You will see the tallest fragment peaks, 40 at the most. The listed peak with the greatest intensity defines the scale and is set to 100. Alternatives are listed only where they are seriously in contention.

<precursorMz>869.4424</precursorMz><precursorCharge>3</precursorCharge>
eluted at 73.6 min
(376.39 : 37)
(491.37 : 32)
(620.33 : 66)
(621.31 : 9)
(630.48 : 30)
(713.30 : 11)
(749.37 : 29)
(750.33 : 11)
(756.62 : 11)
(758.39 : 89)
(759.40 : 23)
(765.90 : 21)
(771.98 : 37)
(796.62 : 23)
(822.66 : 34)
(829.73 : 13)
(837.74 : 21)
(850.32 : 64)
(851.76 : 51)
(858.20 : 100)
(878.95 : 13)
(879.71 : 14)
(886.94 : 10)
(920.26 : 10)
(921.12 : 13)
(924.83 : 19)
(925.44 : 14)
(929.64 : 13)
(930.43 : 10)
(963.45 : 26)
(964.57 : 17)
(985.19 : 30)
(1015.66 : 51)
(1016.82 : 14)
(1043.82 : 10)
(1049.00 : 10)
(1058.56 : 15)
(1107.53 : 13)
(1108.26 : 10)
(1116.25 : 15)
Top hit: [+229.1629]-MVK[+42.0106]QPC[+57.0215]PSESDIITEEDK[+229.1629]
Probability: 0.99
Modifications: a TMT 6/10/11-plex tag on the N-terminus, acetylation on K3, carbamidomethylation on C6 and a TMT 6/10/11-plex tag on K18
Molecular formula: C105[13C]8H186N24[15N]2O39S2
Monoisotopic mass: 2605.3021 Da
Error: +1.3 ppm
Matched intensity: 65%
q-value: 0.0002
Protein: PC4 and SFRS1-interacting protein (PSIP1, O75475)
Organism: Homo sapiens
Order not shown by the fragments: M1-K3, P5-C6, P7-D11
Assignments:
| m/z | ion |
|---|---|
| 376.39 | y1 |
| 491.37 | y2 |
| 620.33 | y3 |
| 621.31 | y3 13C |
| 630.48 | b3 |
| 749.37 | y4 |
| 750.33 | y4 13C |
| 758.39 | b4 |
| 759.40 | b4 13C |
| 765.90 | b11(2+) |
| 796.62 | y12(2+) |
| 822.66 | b12(2+) |
| 850.32 | y5 |
| 878.95 | b13(2+) |
| 924.83 | y14(2+) |
| 929.64 | b14(2+) |
| 963.45 | y6 |
| 964.57 | y6 13C |
| 985.19 | b15-18(2+) |
| 1015.66 | b6 |
| 1016.82 | b6 13C |
| 1058.56 | b16(2+) or y7-18 |
| 1116.25 | b17(2+) |

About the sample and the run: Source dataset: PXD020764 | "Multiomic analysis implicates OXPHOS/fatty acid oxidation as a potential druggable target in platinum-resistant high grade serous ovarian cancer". Derived from Homo sapiens. Conditions of this sample: material: cells; health: high grade serous ovarian cancer; extract: acetyl-lysine peptide enrichment (acetylome); multiplexed conditions: cell line pairs (platinum-sensitive and resistant), carboplatin 8 h, 24 h or vehicle, plus bridge channel. Digested with trypsin. MS/MS on Orbitrap Fusion, fragmentation by CID. Expect fragment mass errors of up to 0.5 m/z.